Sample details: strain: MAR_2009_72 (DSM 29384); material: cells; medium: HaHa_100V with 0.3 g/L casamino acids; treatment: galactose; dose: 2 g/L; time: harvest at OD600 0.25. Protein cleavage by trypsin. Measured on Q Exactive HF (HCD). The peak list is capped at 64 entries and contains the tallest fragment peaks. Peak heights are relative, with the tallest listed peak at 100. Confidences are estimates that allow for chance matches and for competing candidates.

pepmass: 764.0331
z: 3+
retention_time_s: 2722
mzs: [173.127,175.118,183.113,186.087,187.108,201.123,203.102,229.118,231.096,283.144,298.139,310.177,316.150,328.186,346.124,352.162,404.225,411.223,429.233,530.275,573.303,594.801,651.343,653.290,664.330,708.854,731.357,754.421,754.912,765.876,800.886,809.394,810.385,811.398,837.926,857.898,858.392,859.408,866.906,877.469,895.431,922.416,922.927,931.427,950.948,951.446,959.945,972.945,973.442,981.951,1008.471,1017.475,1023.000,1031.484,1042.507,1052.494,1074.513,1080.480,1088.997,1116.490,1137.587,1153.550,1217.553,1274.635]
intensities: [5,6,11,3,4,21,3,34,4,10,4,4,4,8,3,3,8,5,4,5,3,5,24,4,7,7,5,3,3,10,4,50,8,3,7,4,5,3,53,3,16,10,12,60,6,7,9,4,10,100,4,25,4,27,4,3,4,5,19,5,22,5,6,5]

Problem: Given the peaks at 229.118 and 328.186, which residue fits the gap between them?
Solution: The step is 99.068; valine (V) has residue mass 99.068 and matches it.

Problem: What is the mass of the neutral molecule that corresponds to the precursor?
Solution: In daltons, 2289.077, from (m/z − 1.00728) × 3.

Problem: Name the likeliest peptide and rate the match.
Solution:
#1 LDVTEDSNDLEQERLETQR | confident, 99%

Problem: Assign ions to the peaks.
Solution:
* 175.118 = y1
* 404.225 = y3
* 530.275 = y8^2
* 594.801 = y9^2
* 651.343 = y10^2
* 708.854 = y11^2
* 765.876 = y12^2
* 809.394 = y13^2
* 866.906 = y14^2
* 931.427 = y15^2
* 981.951 = y16^2
* 1031.484 = y17^2
* 1088.997 = y18^2
* 229.118 = b2
* 328.186 = b3
* 429.233 = b4
* 800.886 = y13-NH3^2
* 857.898 = y14-H2O^2
* 858.392 = y14-NH3^2
* 922.416 = y15-H2O^2
* 972.945 = y16-H2O^2
* 973.442 = y16-NH3^2
* 1080.480 = y18-NH3^2
* 310.177 = b3-H2O
* 411.223 = b4-H2O
* 201.123 = a2
* 203.102 = internal TE-CO
* 231.096 = internal TE
* 298.139 = internal DVT-H2O
* 316.150 = internal DVT
* 346.124 = internal TED

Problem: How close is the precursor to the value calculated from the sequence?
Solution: Error in ppm: +2.4 (calculated m/z 764.0313).

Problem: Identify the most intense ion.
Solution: m/z 981.951 is identified as y16^2, representing the last 16 residues (TEDSNDLEQERLETQR), charge 2+.

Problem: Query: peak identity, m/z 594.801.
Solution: For m/z 594.801, the assignment is y9^2: the last 9 residues (EQERLETQR), charge 2+.